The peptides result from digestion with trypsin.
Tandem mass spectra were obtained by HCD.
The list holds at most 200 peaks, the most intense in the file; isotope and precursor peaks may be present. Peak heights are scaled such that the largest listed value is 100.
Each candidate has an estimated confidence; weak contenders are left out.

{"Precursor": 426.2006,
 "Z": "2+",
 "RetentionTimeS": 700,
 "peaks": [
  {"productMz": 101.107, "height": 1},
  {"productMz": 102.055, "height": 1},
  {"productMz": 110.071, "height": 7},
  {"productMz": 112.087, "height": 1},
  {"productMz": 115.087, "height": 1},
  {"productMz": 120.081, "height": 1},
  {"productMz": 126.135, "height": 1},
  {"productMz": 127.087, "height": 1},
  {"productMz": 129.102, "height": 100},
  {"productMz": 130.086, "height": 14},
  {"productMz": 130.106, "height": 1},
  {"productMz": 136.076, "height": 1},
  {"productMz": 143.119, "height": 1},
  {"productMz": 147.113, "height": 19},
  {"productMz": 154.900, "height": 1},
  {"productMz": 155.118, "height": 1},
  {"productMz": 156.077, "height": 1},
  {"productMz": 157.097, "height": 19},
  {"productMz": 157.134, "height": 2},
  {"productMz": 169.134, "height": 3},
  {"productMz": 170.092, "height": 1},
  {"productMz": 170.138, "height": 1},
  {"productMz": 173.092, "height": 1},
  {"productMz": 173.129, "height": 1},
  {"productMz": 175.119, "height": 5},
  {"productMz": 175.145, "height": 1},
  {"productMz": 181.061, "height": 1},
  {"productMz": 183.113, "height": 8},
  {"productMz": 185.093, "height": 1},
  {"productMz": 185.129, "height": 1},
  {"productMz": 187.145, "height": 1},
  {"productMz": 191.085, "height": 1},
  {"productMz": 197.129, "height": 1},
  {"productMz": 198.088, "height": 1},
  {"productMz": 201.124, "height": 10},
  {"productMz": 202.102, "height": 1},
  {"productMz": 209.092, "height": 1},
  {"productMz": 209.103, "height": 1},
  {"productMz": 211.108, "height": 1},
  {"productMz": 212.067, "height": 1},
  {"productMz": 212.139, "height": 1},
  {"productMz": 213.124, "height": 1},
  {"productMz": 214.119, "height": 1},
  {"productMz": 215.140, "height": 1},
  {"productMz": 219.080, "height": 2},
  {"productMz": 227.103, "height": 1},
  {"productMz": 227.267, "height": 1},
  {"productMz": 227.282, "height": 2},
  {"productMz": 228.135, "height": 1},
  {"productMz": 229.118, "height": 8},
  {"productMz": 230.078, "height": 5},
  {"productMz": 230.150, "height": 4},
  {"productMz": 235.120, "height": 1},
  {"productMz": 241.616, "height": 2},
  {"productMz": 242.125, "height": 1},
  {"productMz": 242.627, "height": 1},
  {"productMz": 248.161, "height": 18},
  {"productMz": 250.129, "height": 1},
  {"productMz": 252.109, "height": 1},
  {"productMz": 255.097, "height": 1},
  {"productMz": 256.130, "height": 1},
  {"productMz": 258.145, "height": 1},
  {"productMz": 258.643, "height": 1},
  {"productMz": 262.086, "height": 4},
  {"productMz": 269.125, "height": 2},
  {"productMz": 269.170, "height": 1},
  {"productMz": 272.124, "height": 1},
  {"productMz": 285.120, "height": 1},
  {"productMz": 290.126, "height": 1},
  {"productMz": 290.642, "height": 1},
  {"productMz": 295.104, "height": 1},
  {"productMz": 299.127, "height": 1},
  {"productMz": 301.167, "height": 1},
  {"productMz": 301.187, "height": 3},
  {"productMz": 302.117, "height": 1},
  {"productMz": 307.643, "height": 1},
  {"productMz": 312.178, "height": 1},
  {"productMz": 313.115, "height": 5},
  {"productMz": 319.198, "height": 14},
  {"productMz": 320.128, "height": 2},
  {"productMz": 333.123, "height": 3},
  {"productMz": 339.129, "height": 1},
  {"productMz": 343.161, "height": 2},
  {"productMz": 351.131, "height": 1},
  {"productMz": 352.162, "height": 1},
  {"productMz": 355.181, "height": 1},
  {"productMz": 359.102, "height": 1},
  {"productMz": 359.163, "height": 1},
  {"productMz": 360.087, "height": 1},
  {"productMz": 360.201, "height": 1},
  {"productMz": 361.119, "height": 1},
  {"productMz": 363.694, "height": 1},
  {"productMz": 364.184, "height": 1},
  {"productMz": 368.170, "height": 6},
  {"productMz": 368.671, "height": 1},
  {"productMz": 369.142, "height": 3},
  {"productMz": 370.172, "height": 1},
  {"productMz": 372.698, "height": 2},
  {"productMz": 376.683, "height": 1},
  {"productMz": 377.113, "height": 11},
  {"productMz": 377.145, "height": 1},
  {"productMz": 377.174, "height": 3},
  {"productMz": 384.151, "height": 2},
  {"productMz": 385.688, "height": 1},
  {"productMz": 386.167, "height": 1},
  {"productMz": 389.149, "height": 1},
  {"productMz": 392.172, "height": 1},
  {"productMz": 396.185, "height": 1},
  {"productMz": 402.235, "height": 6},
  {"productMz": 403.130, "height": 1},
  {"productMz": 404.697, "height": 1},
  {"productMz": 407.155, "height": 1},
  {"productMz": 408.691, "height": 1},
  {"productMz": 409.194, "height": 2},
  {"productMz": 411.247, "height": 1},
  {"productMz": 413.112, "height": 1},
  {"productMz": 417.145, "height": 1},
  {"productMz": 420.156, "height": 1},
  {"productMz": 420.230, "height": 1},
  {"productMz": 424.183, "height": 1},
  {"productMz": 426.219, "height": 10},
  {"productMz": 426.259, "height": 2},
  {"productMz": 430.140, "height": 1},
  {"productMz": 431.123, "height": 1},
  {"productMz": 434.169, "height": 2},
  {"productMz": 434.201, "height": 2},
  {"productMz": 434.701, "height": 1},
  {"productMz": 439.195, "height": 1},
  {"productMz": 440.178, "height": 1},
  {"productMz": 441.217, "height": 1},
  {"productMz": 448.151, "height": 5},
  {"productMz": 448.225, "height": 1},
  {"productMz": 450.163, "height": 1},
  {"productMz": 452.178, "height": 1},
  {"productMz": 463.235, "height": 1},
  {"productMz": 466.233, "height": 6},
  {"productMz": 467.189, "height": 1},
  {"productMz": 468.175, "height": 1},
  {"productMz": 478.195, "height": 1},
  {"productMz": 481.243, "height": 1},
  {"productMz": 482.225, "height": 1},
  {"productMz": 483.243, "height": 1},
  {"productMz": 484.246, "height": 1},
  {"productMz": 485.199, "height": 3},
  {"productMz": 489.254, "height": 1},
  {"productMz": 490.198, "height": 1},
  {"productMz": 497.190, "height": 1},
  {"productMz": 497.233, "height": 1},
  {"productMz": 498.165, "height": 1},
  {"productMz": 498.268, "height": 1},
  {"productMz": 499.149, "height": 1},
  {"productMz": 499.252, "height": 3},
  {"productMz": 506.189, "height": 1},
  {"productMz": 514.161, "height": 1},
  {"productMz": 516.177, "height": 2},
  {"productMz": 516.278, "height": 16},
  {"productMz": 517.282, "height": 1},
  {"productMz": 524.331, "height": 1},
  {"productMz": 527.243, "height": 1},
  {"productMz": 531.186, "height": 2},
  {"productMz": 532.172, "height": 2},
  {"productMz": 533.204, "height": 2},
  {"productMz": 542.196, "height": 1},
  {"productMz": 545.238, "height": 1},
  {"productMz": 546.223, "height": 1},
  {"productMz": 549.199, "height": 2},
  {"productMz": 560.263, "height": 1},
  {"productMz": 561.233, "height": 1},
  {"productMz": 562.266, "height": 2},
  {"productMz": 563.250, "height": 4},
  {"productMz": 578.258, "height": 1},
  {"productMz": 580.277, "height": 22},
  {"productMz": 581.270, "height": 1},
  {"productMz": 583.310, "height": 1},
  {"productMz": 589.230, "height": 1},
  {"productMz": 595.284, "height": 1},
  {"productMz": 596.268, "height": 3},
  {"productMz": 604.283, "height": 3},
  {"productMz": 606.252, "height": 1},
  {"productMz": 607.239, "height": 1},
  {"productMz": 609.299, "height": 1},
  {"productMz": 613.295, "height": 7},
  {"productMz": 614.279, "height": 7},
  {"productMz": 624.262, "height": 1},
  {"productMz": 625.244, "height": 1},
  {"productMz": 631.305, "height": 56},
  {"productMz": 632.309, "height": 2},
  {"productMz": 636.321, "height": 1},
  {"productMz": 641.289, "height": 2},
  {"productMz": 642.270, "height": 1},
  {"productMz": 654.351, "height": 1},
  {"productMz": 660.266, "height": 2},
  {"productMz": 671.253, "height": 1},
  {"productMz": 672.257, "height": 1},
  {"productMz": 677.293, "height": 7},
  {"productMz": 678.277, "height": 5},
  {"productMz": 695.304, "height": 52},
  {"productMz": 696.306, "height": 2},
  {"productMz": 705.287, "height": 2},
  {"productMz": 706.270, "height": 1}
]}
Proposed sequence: [Carbamyl]-LDNM[Oxidation]ATK
Posterior probability: 75%
Neutral mass: 850.387 Da
Ion assignments: 147.113 = y1 | 248.161 = y2 | 319.198 = y3 | 466.233 = y4 | 580.277 = y5 | 290.642 = y5++ | 695.304 = y6 | 157.097 = b1 | 272.124 = b2 | 386.167 = b3 | 533.204 = b4 | 705.287 = b6 | 130.086 = y1-NH3 | 230.150 = y2-H2O | 301.187 = y3-H2O | 402.235 = y4-CH4SO | 448.225 = y4-H2O | 516.278 = y5-CH4SO | 562.266 = y5-H2O | 563.250 = y5-NH3 | 258.643 = y5-CH4SO++ | 631.305 = y6-CH4SO | 677.293 = y6-H2O | 678.277 = y6-NH3 | 369.142 = b3-NH3 | 516.177 = b4-NH3 | 641.289 = b6-CH4SO | 129.102 = a1 | 173.092 = internal-AT | 191.085 = internal-M[Oxidation]A-CO | 219.080 = internal-M[Oxidation]A | 230.078 = internal-DN | 262.086 = internal-NM[Oxidation] | 302.117 = internal-M[Oxidation]AT-H2O | 320.128 = internal-M[Oxidation]AT | 333.123 = internal-NM[Oxidation]A | 377.113 = internal-DNM[Oxidation] | 434.169 = internal-NM[Oxidation]AT | 448.151 = internal-DNM[Oxidation]A | 101.107 = immonium K | 130.106 = a1 isotope | 517.282 = y5-CH4SO isotope | 632.309 = y6-CH4SO isotope | 696.306 = y6 isotope